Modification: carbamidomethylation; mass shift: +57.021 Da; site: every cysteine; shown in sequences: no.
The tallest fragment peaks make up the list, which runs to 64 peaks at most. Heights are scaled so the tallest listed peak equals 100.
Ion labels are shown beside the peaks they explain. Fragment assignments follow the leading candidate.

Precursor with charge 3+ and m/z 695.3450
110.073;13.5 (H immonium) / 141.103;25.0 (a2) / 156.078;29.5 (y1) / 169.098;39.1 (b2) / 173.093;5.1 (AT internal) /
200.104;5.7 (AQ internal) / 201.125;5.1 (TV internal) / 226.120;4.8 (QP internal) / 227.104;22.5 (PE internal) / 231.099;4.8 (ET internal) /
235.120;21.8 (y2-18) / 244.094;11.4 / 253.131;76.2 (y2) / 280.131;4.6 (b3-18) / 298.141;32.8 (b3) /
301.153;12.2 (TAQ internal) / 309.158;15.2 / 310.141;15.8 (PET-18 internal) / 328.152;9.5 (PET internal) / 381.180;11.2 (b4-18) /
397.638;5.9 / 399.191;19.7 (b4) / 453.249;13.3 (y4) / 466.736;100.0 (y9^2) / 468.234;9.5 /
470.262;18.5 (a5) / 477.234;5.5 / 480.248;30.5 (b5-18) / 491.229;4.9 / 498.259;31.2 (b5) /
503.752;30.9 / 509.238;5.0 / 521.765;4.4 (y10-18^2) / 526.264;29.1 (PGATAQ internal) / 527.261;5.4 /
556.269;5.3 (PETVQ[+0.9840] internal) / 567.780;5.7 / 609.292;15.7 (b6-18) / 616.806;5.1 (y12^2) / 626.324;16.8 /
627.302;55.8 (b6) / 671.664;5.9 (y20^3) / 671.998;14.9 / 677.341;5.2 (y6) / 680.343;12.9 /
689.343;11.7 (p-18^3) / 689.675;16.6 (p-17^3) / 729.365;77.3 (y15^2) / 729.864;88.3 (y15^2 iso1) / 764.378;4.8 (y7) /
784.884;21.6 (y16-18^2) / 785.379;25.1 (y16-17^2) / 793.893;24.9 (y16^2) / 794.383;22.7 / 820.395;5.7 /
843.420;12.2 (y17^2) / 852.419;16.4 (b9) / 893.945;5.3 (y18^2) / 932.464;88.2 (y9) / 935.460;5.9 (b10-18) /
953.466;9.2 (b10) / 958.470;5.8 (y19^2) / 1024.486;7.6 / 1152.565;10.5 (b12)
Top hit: APETVQ[+0.9840]PGATAQPASSHSLPH (very high)
Modified residues: deamidation on Q6
Precursor error: +7.7 ppm
Intensity explained: 86%
Backbone bonds with an ion: 14 of 20
Source protein: SHC-transforming protein 4 (SHC4, Q6S5L8)
Order not fixed by the main ion series: P7-A9, A11-Q12, P13-A14, S16-H17, S18-L19

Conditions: Sample: Homo sapiens. Peptides were fragmented with HCD.